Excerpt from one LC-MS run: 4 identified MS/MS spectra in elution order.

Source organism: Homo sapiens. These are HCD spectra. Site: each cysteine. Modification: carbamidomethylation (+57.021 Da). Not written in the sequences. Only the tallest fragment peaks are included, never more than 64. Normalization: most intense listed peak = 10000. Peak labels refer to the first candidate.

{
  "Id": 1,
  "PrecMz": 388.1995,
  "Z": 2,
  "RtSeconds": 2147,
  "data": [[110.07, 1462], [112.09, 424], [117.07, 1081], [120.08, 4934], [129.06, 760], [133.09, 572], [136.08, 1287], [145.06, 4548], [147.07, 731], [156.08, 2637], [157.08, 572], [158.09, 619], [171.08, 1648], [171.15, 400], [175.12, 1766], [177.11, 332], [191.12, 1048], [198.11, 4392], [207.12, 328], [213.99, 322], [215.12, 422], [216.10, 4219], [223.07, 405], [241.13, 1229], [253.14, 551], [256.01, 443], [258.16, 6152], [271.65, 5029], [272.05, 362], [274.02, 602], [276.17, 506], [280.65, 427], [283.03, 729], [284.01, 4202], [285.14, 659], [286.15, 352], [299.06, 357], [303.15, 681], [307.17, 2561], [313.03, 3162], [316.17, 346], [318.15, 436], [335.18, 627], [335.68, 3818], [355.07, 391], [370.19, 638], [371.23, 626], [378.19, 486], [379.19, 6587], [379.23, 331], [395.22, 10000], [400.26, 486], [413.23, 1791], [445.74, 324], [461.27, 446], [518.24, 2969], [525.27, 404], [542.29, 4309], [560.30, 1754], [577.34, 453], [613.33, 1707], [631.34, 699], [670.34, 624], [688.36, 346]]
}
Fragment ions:
110.07	imm. H
112.09	imm. R-17
117.07	a2
120.08	imm. F
145.06	b2
158.09	y1-17
175.12	y1
216.10	b3
258.16	y2-18
271.65	y4-18^2
276.17	y2
280.65	y4^2
285.14	int(FH)
307.17	y5-18^2
316.17	y5^2
335.68	y6-18^2
379.19	parent-18^2
395.22	y3-18
413.23	y3
542.29	y4-18
560.30	y4
613.33	y5-18
631.34	y5
670.34	y6-18
688.36	y6
Candidate: SGAFHTR (prob. 99%)

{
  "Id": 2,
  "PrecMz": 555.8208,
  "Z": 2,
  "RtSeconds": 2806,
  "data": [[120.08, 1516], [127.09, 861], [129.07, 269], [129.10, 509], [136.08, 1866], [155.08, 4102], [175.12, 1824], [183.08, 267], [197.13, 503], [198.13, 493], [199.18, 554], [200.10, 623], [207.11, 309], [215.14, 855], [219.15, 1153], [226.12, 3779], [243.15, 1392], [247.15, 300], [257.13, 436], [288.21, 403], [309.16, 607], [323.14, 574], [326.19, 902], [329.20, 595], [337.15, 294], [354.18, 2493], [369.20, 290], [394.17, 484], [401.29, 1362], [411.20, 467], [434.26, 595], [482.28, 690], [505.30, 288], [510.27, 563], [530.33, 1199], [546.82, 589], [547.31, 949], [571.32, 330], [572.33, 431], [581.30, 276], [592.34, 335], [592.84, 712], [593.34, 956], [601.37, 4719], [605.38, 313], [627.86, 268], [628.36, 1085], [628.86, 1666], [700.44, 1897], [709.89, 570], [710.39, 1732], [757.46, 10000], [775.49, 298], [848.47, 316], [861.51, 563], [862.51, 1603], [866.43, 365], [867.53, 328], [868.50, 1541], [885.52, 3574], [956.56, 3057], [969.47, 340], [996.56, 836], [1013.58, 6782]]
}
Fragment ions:
127.09	a2
129.07	int(GA)
155.08	b2
175.12	y1
198.13	a3
200.10	int(AQ)
226.12	b3
257.13	int(GAQ)
288.21	y2
326.19	a4
337.15	b4-17
354.18	b4
394.17	b5-17
401.29	y3
411.20	b5
434.26	y8-18^2
482.28	a6
510.27	b6
530.33	y4
546.82	parent-18^2
547.31	parent-17^2
581.30	b7
601.37	y5
700.44	y6
757.46	y7
868.50	y8-17
885.52	y8
956.56	y9
996.56	y10-17
1013.58	y10
Candidate: PGAQGVAELLR (prob. 99%)

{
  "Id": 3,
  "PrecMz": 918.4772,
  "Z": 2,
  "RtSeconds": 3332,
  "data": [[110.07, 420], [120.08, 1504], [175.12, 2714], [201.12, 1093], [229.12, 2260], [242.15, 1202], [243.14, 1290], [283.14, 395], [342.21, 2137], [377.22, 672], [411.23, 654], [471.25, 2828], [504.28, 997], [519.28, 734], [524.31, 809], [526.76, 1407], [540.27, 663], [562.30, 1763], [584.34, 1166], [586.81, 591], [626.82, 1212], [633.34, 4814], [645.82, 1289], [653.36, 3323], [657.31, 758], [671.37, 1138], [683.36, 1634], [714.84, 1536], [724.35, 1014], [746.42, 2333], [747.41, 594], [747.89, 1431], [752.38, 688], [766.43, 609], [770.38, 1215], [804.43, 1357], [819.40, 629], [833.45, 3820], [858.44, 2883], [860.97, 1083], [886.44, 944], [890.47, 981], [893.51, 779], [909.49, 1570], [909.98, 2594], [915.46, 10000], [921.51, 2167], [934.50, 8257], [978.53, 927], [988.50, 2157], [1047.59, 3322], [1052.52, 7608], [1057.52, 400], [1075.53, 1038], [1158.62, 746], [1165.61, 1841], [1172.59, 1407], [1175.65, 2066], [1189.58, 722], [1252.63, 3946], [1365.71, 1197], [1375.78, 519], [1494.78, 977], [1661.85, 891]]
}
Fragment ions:
110.07	imm. H
175.12	y1
201.12	a2
229.12	b2
243.14	int(LE)
283.14	int(GPQ)
342.21	b3
471.25	b4
504.28	y4
526.76	y9^2
584.34	b5
626.82	y11^2
653.36	b6-18
671.37	b6
683.36	y12^2
747.89	y13^2
766.43	b7-18
804.43	y14^2
858.44	y7
860.97	y15^2
893.51	a8
909.49	parent-18^2
909.98	parent-17^2
915.46	y8
921.51	b8
978.53	b9
1052.52	y9
1165.61	y10
1252.63	y11
1365.71	y12
1494.78	y13
1661.85	b15
Candidate: DLLELSLHGPQETLDR (prob. 90%)

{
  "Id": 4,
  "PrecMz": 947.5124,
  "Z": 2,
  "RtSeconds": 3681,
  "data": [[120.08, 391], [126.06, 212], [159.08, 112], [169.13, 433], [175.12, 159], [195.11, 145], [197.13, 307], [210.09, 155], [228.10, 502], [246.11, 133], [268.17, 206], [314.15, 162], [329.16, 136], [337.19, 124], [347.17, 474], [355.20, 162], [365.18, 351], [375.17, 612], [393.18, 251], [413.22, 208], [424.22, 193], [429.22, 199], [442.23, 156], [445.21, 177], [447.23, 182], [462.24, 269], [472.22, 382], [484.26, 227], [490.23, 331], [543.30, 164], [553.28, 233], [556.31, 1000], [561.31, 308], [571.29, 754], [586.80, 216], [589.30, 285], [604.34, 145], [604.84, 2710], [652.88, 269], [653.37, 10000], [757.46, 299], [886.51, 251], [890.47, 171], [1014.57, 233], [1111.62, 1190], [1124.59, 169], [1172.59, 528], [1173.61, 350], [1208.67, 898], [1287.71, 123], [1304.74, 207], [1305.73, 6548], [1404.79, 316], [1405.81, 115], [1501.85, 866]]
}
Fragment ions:
120.08	imm. F
159.08	b2
169.13	int(PV-28)
175.12	y1
195.11	int(PP)
197.13	int(PV)
228.10	b3-18
246.11	b3
365.18	a4
375.17	b4-18
393.18	b4
462.24	a5
472.22	b5-18
490.23	b5
556.31	y11^2
561.31	a6
571.29	b6-18
589.30	b6
604.84	y12^2
653.37	y13^2
757.46	y7
886.51	y8
1014.57	y10
1111.62	y11
1208.67	y12
1287.71	y13-18
1305.73	y13
1404.79	y14
1501.85	y15
Candidate: ASSFPVPPPGAQ(+0.98)GVAELLR (prob. 99%)